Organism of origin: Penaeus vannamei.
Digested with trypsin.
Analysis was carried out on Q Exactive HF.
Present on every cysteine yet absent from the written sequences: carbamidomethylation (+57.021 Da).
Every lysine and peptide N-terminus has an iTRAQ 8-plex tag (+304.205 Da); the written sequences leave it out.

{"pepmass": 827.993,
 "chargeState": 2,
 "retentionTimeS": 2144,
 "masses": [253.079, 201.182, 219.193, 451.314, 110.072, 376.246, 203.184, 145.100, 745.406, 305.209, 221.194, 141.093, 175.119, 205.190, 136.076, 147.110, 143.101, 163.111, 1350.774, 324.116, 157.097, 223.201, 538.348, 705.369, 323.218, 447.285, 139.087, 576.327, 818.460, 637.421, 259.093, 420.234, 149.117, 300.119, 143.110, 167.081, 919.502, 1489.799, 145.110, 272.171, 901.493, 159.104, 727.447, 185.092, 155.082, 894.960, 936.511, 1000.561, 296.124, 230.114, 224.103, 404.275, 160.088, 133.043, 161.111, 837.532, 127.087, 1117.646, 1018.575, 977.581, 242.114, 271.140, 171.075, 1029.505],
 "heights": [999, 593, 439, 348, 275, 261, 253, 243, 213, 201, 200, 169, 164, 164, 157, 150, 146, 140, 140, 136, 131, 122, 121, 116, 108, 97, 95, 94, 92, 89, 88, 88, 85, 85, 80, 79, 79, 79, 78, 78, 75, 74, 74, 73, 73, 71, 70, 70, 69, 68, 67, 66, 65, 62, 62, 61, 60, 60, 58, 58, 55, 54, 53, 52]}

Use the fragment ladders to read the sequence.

Precursor m/z 827.993 at 2+ works out to 1653.971 Da neutral mass.

y series, read from the C-terminus, beginning at water plus a proton (19.018):
y1 451.314: +432.296 = K(+304.21)
y2 538.348: +87.034 = S
y3 637.421: +99.073 = V
y5 837.532: +200.111 = a gap that could be L/I + S, or T + V
From the end of the y ladder to the whole peptide (MH+): 817.45 = an open gap

From the N-terminus, the b series, with one proton (1.007) as its origin:
b1 376.246: +375.239 = A with the terminal +304.21
b2 447.285: +71.039 = A
b3 576.327: +129.042 = E
b4 705.369: +129.042 = E
b5 818.460: +113.091 = L/I
b6 919.502: +101.042 = T
b7 1018.575: +99.073 = V
b8 1117.646: +99.071 = V
Interval from the last b ion to the full peptide (MH+ less H2O): 519.32 = a gap that could be K(+304.21) + S

Match = AAEELTVVSK, mass (calc.) = 1653.976 Da. These steps cannot tell L from I.

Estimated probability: 99%
Marked peaks:
376.246 b1
447.285 b2
451.314 y1
538.348 y2
576.327 b3
637.421 y3
705.369 b4
818.460 b5
837.532 y5
901.493 b6-H2O
919.502 b6
1000.561 b7-H2O
1018.575 b7
1117.646 b8